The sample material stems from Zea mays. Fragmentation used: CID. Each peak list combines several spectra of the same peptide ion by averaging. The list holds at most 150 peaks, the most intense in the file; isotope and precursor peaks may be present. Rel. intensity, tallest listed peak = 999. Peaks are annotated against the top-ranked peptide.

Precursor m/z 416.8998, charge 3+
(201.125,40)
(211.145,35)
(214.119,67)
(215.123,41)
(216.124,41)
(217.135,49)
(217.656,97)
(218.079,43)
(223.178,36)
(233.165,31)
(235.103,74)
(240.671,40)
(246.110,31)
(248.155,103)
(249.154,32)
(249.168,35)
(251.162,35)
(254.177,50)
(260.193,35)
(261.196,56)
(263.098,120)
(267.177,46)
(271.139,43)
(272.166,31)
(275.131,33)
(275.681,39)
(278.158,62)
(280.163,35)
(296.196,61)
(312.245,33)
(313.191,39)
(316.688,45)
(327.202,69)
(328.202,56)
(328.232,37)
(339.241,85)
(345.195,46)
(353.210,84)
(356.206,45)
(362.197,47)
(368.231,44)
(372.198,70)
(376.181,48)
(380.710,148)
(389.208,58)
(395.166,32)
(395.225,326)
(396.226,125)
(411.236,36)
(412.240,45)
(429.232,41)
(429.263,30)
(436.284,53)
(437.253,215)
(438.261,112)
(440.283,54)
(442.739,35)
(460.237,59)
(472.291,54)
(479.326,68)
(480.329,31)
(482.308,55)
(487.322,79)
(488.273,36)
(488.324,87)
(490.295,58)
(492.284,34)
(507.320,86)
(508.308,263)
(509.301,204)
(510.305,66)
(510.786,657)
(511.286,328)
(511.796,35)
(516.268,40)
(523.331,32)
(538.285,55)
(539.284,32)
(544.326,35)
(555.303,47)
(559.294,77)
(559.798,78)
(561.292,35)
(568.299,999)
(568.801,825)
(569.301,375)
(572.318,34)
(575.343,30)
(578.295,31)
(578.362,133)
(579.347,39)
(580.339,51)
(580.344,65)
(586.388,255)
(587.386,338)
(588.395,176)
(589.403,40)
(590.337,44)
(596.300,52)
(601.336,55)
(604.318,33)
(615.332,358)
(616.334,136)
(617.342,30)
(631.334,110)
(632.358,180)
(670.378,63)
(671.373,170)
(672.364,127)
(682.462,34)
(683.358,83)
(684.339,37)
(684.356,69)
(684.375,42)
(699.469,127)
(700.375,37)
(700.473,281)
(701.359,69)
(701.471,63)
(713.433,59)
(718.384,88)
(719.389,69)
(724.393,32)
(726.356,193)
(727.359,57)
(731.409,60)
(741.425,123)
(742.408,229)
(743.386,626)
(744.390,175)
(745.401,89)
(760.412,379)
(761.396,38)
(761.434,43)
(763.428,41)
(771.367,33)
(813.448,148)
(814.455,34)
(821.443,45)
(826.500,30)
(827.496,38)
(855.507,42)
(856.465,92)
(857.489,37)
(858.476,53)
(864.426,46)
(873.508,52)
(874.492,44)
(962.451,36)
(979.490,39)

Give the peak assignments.
  272.166 y2 +PR
  575.343 y4 +FR
  632.358 y5 +G
  316.688 y5++
  760.412 y6 +Q
  380.710 y6++
  873.508 y7 +I
  437.253 y7++
  510.786 y8++ +F
  568.299 y9++ +D
  376.181 b3 +LDF
  615.332 y5-NH3
  743.386 y6-NH3
  372.198 y6-NH3++
  856.465 y7-NH3
  559.294 y9-H2O++
  559.798 y9-NH3++
  201.125 a2
  511.286 y8++ isotope
  511.796 y8++ 2nd isotope
  568.801 y9++ isotope
  569.301 y9++ 2nd isotope
  616.334 y5-NH3 isotope
  617.342 y5-NH3 2nd isotope
  744.390 y6-NH3 isotope
  745.401 y6-NH3 2nd isotope

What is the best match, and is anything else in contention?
{"LDFIQGFRPR": "99%"}

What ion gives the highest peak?
Assignment for m/z 568.299: y9++, i.e. the last 9 residues (DFIQGFRPR), charge 2+.

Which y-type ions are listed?
y2, y4, y5, y6, y7, y8 and y9.

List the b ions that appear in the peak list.
b3.

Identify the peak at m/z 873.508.
m/z: 873.508 | Ion: y7 | Description: the last 7 residues (IQGFRPR), charge 1+